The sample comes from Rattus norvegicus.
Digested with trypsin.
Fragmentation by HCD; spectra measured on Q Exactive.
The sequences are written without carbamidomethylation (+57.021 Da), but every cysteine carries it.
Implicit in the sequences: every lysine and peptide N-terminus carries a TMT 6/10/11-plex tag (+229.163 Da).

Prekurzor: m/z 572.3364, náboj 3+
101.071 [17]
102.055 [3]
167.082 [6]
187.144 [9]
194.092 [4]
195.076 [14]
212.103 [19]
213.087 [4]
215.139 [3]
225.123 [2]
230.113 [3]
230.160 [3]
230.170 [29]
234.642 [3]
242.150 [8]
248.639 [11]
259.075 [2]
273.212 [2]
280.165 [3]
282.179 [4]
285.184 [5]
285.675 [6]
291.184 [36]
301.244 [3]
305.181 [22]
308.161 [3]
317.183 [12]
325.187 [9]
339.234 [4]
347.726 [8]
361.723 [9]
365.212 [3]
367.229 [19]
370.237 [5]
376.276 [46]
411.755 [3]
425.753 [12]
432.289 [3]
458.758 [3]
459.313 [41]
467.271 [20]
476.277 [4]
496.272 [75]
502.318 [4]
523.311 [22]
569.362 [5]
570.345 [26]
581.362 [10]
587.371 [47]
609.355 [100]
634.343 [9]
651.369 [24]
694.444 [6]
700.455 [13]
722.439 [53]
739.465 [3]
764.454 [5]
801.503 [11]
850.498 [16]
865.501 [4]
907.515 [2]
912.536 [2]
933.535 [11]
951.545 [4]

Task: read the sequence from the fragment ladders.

The 3+ precursor ion, m/z 572.3364, has neutral mass 1713.987 Da.

y series, read from the C-terminus, starting from water plus a proton (19.018):
y1 376.276: +357.258 = K(+229.16)
y2 523.311: +147.035 = M(+15.99)
y3 651.369: +128.058 = Q
y4 764.454: +113.085 = L/I
y5 865.501: +101.047 = T
Step from the final y ion to the whole peptide (MH+): 849.49 = a gap, not read here

b ladder (N-terminus first), start = proton (1.007):
b1 367.229: +366.222 = H with the terminal +229.16
b2 496.272: +129.043 = E
b3 609.355: +113.083 = L/I
b4 722.439: +113.084 = L/I
b5 850.498: +128.059 = Q
b6 951.545: +101.047 = T

The matching sequence is HEIIQTLQM[Oxidation]K, which has a calculated mass of 1713.985 Da. Telling L from I takes more than these masses.

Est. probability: 0.99
Peak identities: 101.071 immonium Q, 102.055 immonium E, 187.144 internal TL-CO, 212.103 internal QT-H2O, 215.139 internal TL, 230.113 internal QT, 230.170 whole tag, 242.150 internal IQ, 248.639 b2++, 305.181 b3++, 339.234 a1, 361.723 b4++, 367.229 b1, 376.276 y1, 425.753 b5++, 459.313 y2-CH4SO, 467.271 b6-H2O++, 476.277 b6++, 496.272 b2, 523.311 y2, 581.362 a3, 587.371 y3-CH4SO, 609.355 b3, 634.343 y3-NH3, 651.369 y3, 694.444 a4, 700.455 y4-CH4SO, 722.439 b4, 764.454 y4, 801.503 y5-CH4SO, 850.498 b5, 865.501 y5, 933.535 b6-H2O, 951.545 b6